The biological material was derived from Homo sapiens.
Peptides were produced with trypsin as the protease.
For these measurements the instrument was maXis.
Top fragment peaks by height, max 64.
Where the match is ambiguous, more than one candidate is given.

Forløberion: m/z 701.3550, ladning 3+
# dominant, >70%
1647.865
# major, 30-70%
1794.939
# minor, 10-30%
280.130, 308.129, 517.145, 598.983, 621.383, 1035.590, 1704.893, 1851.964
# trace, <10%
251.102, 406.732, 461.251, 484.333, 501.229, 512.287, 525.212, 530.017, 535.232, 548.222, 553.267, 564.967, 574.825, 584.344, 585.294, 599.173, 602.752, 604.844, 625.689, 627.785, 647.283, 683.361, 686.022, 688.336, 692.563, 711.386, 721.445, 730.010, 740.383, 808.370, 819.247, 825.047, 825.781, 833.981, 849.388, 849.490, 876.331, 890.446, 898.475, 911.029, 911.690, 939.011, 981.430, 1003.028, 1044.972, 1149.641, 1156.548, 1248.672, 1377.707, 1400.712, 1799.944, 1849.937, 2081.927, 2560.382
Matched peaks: 484.333 -> y4, 621.383 -> y5, 849.490 -> y7, 1035.590 -> y8, 574.825 -> y9++, 711.386 -> y11++, 1647.865 -> y13, 1794.939 -> y14, 598.983 -> y14+++, 308.129 -> b2, 280.130 -> a2
Suggested sequence: (cam)-SYFPESWLWEVHLVPR
Confidence: uncertain
Other contenders: SYFPE(cam)SWLWEVHLVPR, outside chance
Observed mass: 2101.043 Da